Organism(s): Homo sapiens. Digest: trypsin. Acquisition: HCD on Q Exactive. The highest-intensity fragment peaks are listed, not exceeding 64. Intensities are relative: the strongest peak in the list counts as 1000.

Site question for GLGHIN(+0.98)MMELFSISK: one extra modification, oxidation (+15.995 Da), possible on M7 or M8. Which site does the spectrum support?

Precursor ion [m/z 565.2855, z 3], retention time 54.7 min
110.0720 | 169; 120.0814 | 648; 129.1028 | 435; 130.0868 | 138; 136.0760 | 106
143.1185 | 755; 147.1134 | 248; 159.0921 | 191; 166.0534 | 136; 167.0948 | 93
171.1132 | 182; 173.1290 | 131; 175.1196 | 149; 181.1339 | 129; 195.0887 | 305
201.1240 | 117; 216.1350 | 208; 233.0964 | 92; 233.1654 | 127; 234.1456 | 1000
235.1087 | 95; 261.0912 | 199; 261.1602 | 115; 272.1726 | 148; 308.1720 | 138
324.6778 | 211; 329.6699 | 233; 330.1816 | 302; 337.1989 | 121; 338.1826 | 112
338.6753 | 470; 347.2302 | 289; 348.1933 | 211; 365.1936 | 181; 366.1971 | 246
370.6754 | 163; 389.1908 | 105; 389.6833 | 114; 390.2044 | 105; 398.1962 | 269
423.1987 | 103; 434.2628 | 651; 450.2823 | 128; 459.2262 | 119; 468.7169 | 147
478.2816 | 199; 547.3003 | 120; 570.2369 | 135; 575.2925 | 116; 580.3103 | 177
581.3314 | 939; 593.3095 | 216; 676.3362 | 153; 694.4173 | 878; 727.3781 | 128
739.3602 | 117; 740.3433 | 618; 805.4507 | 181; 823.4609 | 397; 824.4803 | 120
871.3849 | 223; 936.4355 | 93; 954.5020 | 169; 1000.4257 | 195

M7 accounts for b_7++ at 370.6754, b_7 at 740.3433 and y_8 at 954.5020, which M8 cannot do. M7 bears the modification, and the peptide is GLGHIN(+0.98)M(+15.99)MELFSISK.

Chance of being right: 98%
Marked peaks:
y_2: 234.1456
y_5: 581.3314
y_6: 694.4173
a_2: 143.1185
y_4: 434.2628
immonium F: 120.0814
b_7: 740.3433
y_1-H2O: 129.1028
y_7: 823.4609
int(GH): 195.0887
int(LFS-H2O): 330.1816
y_3: 347.2302
y_1: 147.1134
b_8: 871.3849
b_6: 593.3095
int(LFS): 348.1933
y_2-H2O: 216.1350
int(ME): 261.0912
b_5: 478.2816
b_9: 1000.4257
b_2: 171.1132
b_4: 365.1936
y_7-H2O: 805.4507
immonium H: 110.0720
y_8: 954.5020
b_7++: 370.6754
y_1-NH3: 130.0868
int(LGH): 308.1720
int(SI-CO): 173.1290
a_5: 450.2823
int(LF-CO): 233.1654
a_4: 337.1989
int(SI): 201.1240
b_6-H2O: 575.2925
int(LF): 261.1602
int(ELF): 390.2044
int(GHIN(+0.98)): 423.1987
int(FS): 235.1087
int(GH-CO): 167.0948
int(ME-CO): 233.0964